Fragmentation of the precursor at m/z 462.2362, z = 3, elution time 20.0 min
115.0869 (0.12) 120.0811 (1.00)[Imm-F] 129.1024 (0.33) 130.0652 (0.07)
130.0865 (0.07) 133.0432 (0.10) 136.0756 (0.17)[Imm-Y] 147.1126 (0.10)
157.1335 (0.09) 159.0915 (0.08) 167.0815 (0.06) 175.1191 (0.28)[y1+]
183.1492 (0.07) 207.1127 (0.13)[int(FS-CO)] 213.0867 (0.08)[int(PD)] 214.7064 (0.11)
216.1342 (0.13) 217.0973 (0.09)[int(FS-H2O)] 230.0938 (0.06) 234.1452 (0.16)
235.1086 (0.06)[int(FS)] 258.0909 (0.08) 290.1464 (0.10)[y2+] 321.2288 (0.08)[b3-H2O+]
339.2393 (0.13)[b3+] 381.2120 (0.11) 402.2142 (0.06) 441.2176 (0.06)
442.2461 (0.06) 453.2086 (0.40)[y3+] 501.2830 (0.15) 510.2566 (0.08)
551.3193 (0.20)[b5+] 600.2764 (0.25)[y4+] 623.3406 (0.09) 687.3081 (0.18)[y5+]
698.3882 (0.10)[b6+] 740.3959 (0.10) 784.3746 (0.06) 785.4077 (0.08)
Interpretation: KPIPDFSFYDR
Assignment confidence: 0.99
PTMs: none; Elemental formula: C66H93N15O18; Theoretical neutral mass: 1383.6823 Da; Precursor mass error: +3.2 ppm; Share of listed intensity explained: 57%; Cleavages seen: 7 of 10; Protein: Glucose-1-phosphate adenylyltransferase (LOC100832788, I1I399); Neutral mass: 1383.687 Da; Order taken from the database: K1-I3, P4-D5

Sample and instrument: Organism(s): Brachypodium distachyon. The sample: material: leaf; health: healthy; extract: co-immunoprecipitation eluate, in-gel trypsin digest. Proteins were subjected to digestion with trypsin. MS/MS on Q Exactive HF, fragmentation by HCD.